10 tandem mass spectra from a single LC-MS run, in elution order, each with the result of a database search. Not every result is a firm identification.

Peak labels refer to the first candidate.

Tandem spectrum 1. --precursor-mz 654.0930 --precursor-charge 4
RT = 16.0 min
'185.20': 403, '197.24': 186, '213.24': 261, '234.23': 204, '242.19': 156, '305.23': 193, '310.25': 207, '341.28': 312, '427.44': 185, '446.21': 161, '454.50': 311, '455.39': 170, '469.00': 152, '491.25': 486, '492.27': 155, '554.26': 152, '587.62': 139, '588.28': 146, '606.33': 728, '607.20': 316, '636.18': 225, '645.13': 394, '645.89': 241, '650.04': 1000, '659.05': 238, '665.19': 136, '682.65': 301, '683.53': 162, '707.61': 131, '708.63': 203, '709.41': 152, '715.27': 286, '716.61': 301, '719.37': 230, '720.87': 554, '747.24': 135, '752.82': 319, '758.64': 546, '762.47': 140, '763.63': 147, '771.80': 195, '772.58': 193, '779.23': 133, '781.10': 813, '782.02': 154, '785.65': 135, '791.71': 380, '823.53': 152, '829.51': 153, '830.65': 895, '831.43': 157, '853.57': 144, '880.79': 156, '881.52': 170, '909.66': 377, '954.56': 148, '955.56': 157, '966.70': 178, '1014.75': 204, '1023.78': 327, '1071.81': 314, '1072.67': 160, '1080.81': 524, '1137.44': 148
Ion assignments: 234.23 y2 +SK, 305.23 y3 +A, 491.25 y5 +GE, 606.33 y6 +N[+0.9840], 719.37 y7 +L, 659.05 y12++, 716.61 y13++ +D, 781.10 y14++ +E, 830.65 y15++ +V, 909.66 y17++ +GT, 966.70 y18++ +N, 1023.78 y20++ +GG, 1080.81 y21++ +N, 720.87 y21+++, 1137.44 y22++ +I, 758.64 y22+++, 242.19 b2 +KL, 341.28 b3 +V, 454.50 b4 +I, 853.57 b9, 427.44 b9++, 954.56 b10 +T, 588.28 y6-H2O, 791.71 b15++ or y23+++, 492.27 y5 isotope, 607.20 y6 isotope
Best hit: KLVINGGNGTVEDRKPSELN[+0.9840]GEASK 98%

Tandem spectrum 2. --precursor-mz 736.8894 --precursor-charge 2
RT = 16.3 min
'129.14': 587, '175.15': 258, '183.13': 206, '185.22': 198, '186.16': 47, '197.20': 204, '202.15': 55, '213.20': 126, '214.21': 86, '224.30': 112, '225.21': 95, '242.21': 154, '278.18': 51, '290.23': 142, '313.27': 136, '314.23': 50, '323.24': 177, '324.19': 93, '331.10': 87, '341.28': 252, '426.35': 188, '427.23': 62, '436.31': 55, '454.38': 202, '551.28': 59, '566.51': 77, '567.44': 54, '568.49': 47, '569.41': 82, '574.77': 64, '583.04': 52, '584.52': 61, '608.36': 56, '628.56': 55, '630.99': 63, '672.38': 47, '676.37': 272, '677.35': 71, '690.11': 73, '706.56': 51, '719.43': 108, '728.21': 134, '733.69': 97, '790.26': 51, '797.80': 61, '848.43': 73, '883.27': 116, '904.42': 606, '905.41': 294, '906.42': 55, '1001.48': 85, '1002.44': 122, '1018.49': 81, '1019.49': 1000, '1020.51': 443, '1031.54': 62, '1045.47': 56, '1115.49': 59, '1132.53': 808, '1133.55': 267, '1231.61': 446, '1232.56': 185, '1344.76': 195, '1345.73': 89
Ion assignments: 175.15 y1 +R, 290.23 y2 +D, 676.37 y6, 848.43 y8 +GN[+0.9840], 905.41 y9 +G, 1019.49 y10 +N, 1132.53 y11 +I, 1231.61 y12 +V, 1344.76 y13 +L, 242.21 b2 +KL, 341.28 b3 +V, 454.38 b4 +I, 1001.48 y10-H2O, 1002.44 y10-NH3, 1115.49 y11-NH3, 224.30 b2-H2O, 323.24 b3-H2O, 436.31 b4-H2O, 551.28 b5-NH3, 608.36 b6-NH3, 313.27 a3, 426.35 a4, 728.21 prec-H2O++, 677.35 y6 isotope, 906.42 y9 isotope, 1020.51 y10 isotope, 1133.55 y11 isotope, 1232.56 y12 isotope, 1345.73 y13 isotope
Best hit: KLVINGGN[+0.9840]GTVEDR 65% / KLVIN[+0.9840]GGNGTVEDR 25%

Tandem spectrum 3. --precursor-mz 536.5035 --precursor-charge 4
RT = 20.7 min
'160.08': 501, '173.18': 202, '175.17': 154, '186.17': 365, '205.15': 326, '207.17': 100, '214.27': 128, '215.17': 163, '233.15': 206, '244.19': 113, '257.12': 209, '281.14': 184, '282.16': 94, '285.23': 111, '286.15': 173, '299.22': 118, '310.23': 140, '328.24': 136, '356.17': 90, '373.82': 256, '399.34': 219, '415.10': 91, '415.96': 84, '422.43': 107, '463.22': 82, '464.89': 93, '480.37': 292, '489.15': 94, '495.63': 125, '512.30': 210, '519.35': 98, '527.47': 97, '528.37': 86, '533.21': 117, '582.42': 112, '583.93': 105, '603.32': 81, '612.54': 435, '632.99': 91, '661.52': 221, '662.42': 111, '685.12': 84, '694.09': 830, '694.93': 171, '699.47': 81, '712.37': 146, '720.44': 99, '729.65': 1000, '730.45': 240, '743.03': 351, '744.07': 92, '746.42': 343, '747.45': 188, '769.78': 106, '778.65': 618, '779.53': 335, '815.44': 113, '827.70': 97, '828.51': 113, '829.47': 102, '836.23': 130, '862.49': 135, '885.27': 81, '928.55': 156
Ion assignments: 175.17 y1 +R, 399.34 y3 +SH, 746.42 y6 +PHL, 632.99 y10++, 661.52 y11++ +G, 743.03 y12++ +Y, 778.65 y13++ +A, 885.27 y15++ +NV, 233.15 b2 +MT, 489.15 b5 +AAN, 699.47 b13++, 815.44 y7-H3PO4, 928.55 y8-H3PO4, 612.54 y11-H3PO4++, 694.09 y12-H3PO4++, 729.65 y13-H3PO4++, 215.17 b2-H2O, 286.15 b3-H2O, 205.15 a2, 582.42 y9++ or b16+++, 747.45 y6 isotope
Best hit: MTAANVAYGTHLS[+79.9663]PHLSHR 95%

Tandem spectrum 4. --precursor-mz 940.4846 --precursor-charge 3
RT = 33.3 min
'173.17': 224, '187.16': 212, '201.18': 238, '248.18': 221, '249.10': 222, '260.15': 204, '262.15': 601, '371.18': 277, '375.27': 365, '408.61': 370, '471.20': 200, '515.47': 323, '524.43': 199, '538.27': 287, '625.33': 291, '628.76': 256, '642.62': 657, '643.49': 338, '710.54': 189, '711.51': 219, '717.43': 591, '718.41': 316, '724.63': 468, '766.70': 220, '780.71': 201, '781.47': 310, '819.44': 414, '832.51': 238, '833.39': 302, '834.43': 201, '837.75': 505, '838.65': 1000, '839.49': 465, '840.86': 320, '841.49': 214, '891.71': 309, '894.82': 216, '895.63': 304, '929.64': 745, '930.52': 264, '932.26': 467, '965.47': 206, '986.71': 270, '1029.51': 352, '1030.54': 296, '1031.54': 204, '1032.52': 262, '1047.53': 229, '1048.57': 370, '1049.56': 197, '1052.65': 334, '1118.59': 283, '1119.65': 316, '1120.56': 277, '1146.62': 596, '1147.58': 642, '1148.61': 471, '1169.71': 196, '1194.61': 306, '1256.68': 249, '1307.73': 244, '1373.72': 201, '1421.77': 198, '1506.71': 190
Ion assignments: 248.18 y2 +TK, 717.43 y7, 625.33 y17+++, 833.39 b8, 1047.53 b10 +IT, 524.43 b10++, 1146.62 b11 +V, 642.62 b12++ +H, 780.71 b14++ +YL, 837.75 b15++ +D, 894.82 b16++ +L, 891.71 b25+++, 1029.51 b10-H2O, 1118.59 a11, 718.41 y7 isotope, 834.43 b8 isotope
Best hit: RNMAASTTITVHYLDLSLNPSGEVTK picked at isotope +1 35% / RN[+0.9840]MAASTTITVHYLDLSLNPSGEVTK 20% / RNMAASTTITVHYLDLSLN[+0.9840]PSGEVTK 20%

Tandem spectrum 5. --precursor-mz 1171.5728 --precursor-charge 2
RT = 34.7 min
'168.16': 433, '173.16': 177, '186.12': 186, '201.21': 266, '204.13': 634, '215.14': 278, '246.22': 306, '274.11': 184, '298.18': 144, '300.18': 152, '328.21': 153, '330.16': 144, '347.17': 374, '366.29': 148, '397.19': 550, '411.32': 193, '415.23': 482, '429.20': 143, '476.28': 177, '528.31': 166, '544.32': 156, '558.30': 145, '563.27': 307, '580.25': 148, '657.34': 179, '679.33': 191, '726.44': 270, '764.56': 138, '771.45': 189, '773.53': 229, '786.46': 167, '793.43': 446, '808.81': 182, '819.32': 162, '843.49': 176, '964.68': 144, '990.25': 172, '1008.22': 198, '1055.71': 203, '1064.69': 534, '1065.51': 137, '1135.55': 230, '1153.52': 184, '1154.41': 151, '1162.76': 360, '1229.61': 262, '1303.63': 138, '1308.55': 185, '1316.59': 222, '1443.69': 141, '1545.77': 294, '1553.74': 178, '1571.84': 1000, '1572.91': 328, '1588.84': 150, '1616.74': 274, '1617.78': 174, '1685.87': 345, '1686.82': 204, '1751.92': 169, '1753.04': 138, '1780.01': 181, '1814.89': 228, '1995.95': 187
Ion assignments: 246.22 y2 +VK, 347.17 y3 +T, 476.28 y4 +E, 563.27 y5 +S, 726.44 y6 +Y, 1229.61 y11, 1316.59 y12 +S, 1571.84 y15 +PGT, 786.46 y15++, 1685.87 y16 +N, 843.49 y16++, 1814.89 y17 +E, 964.68 y18++ +L, 1008.22 y19++ +S, 1064.69 y20++ +I, 215.14 b2 +VD, 328.21 b3 +I, 415.23 b4 +S, 528.31 b5 +L, 657.34 b6 +E, 771.45 b7 +N, 1545.77 b15, 1616.74 b16 +A, 1780.01 b17 +Y, 1995.95 b19 +SE, 330.16 y3-NH3, 1553.74 y15-H2O, 1055.71 y20-H2O++, 397.19 b4-H2O, 300.18 a3, 1588.84 a16, 1751.92 a17, 1162.76 prec-H2O++, 1572.91 y15 isotope, 1617.78 b16 isotope, 1686.82 y16 isotope
Best hit: VDISLENPGTSPALEAYSETVK with a sodium ion in place of a proton (+21.982 Da); the site is not settled 90%

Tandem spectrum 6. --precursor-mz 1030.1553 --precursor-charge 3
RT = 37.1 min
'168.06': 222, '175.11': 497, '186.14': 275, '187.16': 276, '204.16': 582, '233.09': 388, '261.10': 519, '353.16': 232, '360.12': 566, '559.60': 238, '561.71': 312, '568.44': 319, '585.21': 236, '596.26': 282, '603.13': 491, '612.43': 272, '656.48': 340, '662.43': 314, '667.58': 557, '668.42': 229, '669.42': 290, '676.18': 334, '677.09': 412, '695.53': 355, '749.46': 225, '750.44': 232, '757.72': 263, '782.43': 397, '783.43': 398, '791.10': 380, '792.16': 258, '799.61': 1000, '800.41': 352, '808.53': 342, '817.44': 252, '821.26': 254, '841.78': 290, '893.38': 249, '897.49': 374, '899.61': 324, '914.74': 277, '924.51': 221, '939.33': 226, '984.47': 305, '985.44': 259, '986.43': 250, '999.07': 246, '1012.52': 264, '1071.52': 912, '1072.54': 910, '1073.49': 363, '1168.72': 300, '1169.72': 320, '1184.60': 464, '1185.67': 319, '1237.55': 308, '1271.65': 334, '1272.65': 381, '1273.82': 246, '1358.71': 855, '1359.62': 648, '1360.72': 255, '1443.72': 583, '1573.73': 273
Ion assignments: 175.11 y1 +R, 568.44 y4 +YMV, 782.43 y6 +TL, 897.49 y7 +D, 1071.52 y9 +SS, 1184.60 y10 +L, 1271.65 y11 +S, 1358.71 y12 +S, 261.10 b2 +EM, 360.12 b3 +V, 596.26 b5 +VH, 757.72 b13++, 808.53 b14++ +T, 899.61 b16-H2O++, 233.09 a2, 984.47 y8 or b9, 1185.67 y10 isotope, 1359.62 y12 isotope
Best hit: EMVVHVDSSHTEYTLSSLSSDTLYMVR picked at isotope +2 99%

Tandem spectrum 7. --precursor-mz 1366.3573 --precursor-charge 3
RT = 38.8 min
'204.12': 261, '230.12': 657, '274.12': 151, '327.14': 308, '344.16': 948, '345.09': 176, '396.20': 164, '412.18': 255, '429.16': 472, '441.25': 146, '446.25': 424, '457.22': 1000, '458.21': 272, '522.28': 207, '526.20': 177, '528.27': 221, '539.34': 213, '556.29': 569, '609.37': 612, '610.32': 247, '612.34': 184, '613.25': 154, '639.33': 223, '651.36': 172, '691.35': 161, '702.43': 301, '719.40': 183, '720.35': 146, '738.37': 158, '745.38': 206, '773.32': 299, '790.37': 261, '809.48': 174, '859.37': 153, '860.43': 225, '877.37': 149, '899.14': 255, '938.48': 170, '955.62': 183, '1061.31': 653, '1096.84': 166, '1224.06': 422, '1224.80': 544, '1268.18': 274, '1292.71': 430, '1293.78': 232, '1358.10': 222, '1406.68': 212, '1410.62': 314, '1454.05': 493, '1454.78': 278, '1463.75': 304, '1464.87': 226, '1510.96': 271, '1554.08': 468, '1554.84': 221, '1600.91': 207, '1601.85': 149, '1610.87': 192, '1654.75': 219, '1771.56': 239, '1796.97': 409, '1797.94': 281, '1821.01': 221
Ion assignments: 446.25 y4, 609.37 y5 +Y, 809.48 y7 +TV, 938.48 y8 +E, 1292.71 y11 +PQE, 1406.68 y12 +N, 1463.75 y13 +G, 1600.91 y14 +H, 1796.97 y16 +PV, 899.14 y16++, 955.62 y17++ +L, 1061.31 y19++ +PN[+0.9840], 1224.80 y23++, 1268.18 y24++ +S, 1410.62 y27++ +SPT, 1454.05 y28++ +S, 1510.96 y29++ +L, 1554.08 y30++ +S, 1610.87 y31++ +I, 1654.75 y32++ +S, 1771.56 y34++ +YA, 1821.01 y35++ +V, 230.12 b2 +DN, 344.16 b3 +N, 457.22 b4 +I, 556.29 b5 +V, 719.40 b6 +Y, 790.37 b7 +A, 877.37 b8 +S, 639.33 b12++, 327.14 b3-NH3, 773.32 b7-NH3, 859.37 b8-H2O, 860.43 b8-NH3, 528.27 a5, 539.34 b5-NH3 or b10++, 691.35 a6 or y6-NH3, 458.21 b4 isotope, 610.32 y5 isotope, 1293.78 y11 isotope, 1464.87 y13 isotope, 1601.85 y14 isotope, 1797.94 y16 isotope
Best hit: DNNIVYASISLSSPTSPGTAPN[+0.9840]LPVHGNPQEETVYSIVK 75%

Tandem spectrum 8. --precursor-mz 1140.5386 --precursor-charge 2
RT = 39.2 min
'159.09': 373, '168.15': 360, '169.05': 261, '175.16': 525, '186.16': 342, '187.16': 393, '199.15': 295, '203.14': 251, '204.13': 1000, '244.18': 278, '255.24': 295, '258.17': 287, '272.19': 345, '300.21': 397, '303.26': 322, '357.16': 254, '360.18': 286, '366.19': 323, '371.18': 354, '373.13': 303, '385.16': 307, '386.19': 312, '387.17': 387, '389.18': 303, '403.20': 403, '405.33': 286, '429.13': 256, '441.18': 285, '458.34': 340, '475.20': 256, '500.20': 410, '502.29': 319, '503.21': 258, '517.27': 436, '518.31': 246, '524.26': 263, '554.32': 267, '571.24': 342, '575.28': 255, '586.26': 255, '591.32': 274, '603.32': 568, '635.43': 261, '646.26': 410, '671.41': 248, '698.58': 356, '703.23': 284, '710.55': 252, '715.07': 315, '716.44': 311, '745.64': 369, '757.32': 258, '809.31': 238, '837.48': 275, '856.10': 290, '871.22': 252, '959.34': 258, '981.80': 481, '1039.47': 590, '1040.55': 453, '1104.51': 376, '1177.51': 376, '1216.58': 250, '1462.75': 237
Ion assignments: 517.27 y4, 646.26 y5 +E, 1104.51 y9, 1462.75 y12 +TEQ, 1039.47 y17++, 203.14 b2 +CV, 389.18 b4 +VS, 258.17 y2-H2O, 757.32 y6-NH3, 371.18 b4-H2O, 500.20 b5-H2O, 175.16 a2, 159.09 imm W
Best hit: CVVSEWITEQGSWQEIQEK picked at isotope +1 90%

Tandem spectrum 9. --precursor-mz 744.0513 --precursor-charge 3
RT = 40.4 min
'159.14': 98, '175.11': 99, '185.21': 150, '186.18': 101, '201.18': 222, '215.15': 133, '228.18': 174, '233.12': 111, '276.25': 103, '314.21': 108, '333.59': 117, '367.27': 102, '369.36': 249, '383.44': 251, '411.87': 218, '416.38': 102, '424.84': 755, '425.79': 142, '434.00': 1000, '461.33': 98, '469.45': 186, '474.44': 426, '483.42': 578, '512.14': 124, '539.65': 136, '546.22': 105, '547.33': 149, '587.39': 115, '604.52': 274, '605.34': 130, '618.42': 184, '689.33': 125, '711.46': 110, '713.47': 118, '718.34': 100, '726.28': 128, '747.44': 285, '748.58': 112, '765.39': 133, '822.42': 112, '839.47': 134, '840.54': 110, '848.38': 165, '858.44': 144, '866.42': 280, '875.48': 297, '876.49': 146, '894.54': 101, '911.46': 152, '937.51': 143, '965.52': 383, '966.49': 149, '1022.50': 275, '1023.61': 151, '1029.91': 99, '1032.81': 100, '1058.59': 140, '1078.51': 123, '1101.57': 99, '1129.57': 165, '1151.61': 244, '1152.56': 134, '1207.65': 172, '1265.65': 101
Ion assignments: 547.33 y5, 618.42 y6 +A, 747.44 y7 +E, 875.48 y8 +Q, 1022.50 y9 +F, 512.14 y9++, 1151.61 y10 +E, 911.46 y16++, 333.59 b5++, 765.39 b6 +V, 383.44 b6++, 866.42 b7 +T, 434.00 b7++, 965.52 b8 +V, 483.42 b8++, 1078.51 b9 +I, 1207.65 b10 +E, 604.52 b10++, 233.12 y2-NH3, 858.44 y8-NH3, 848.38 b7-H2O, 424.84 b7-H2O++, 474.44 b8-H2O++, 937.51 a8, 748.58 y7 isotope, 876.49 y8 isotope, 966.49 b8 isotope, 1023.61 y9 isotope, 1152.56 y10 isotope
Best hit: DHRQEVTVIEFQEAILACK picked at isotope +1 99%

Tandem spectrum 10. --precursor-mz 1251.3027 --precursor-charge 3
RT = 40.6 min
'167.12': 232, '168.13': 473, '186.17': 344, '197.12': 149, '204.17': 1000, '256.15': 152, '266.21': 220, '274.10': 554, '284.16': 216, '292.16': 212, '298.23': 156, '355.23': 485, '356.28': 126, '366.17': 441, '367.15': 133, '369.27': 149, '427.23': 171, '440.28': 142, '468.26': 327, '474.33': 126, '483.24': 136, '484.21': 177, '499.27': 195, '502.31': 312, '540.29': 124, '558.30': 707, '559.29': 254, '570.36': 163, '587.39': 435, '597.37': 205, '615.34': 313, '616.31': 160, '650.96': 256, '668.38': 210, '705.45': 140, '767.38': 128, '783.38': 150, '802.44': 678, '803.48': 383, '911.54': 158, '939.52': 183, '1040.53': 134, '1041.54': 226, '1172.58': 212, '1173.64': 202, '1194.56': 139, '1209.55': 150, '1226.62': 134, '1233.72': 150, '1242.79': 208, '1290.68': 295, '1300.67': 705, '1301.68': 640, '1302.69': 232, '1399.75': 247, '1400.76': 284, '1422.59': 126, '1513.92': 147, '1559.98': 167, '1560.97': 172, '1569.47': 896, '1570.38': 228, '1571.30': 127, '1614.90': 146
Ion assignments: 204.17 y2 +GK, 558.30 y6, 705.45 y7 +F, 802.44 y8 +P, 939.52 y9 +H, 1300.67 y12 +PTY, 650.96 y12++, 1399.75 y13 +V, 1290.68 y24++, 1569.47 y29++, 298.23 b3 +LPS, 468.26 b5 +VA, 615.34 b6 +F, 1041.54 b10, 1172.58 b11 +M, 1226.62 b23++, 186.17 y2-H2O, 540.29 y6-H2O, 597.37 b6-H2O, 911.54 b17-H2O++, 369.27 a4, 440.28 a5, 1040.53 y20-H2O++ or y29-H2O+++, 559.29 y6 isotope, 616.31 b6 isotope, 803.48 y8 isotope, 1301.68 y12 isotope
Best hit: LPSVAFPPTMMPQQEGQVAQ[+0.9840]TIVPTYHPFPASVGK 20% / LPSVAFPPTMMPQQEGQ[+0.9840]VAQTIVPTYHPFPASVGK 20% / LPSVAFPPTMMPQQ[+0.9840]EGQVAQTIVPTYHPFPASVGK 15% / LPSVAFPPTMMPQ[+0.9840]QEGQVAQTIVPTYHPFPASVGK 15%

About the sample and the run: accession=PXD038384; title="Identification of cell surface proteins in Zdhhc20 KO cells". The sample comes from Mus musculus. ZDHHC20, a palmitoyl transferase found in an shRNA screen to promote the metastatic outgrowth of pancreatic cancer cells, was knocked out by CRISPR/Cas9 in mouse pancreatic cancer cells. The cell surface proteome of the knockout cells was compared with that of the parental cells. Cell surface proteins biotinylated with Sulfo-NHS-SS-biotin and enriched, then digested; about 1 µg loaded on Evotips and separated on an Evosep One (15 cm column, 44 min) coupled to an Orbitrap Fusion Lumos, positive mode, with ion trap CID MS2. Protease for the digest: trypsin. Recorded with HCD fragmentation (instrument: Orbitrap Fusion Lumos). Low-resolution MS/MS; allow 0.5 m/z on fragment masses.